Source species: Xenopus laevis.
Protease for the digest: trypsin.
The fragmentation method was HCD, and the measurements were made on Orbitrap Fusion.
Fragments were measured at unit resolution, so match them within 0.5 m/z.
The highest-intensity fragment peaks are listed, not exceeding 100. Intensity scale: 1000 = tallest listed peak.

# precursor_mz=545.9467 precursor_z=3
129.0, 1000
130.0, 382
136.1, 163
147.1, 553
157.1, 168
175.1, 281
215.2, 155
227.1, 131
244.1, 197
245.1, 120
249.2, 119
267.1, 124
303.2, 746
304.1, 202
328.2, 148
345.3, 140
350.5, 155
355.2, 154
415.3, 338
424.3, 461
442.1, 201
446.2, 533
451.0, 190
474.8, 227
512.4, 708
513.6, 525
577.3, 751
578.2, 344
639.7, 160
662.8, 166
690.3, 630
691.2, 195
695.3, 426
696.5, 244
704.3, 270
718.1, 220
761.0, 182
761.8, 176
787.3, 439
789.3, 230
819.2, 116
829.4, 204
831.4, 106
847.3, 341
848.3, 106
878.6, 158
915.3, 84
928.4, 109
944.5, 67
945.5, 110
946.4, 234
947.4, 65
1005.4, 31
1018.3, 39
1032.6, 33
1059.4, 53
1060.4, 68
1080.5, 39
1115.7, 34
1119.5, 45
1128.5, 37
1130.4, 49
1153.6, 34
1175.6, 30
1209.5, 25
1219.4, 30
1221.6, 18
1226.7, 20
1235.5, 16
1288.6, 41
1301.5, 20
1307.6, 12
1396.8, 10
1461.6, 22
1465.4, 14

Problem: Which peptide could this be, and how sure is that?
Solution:
* EHIHSNEVIMTIGR, 0.99

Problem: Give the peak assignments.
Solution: 577.3 y5; 690.3 y6; 446.2 y4; 424.3 b7^2; 578.2 y5 13C; 847.3 b7; 415.3 b7-H2O^2; 175.1 y1; 946.4 b8; 789.3 y7; 829.4 b7-H2O; 691.2 y6 13C; 157.1 y1-H2O; 328.2 y3-NH3; 345.3 y3; 267.1 b2; 928.4 b8-H2O; 848.3 b7 13C; 947.4 b8 13C; 1059.4 b9; 1119.5 y10; 1032.6 y9; 1461.6 b13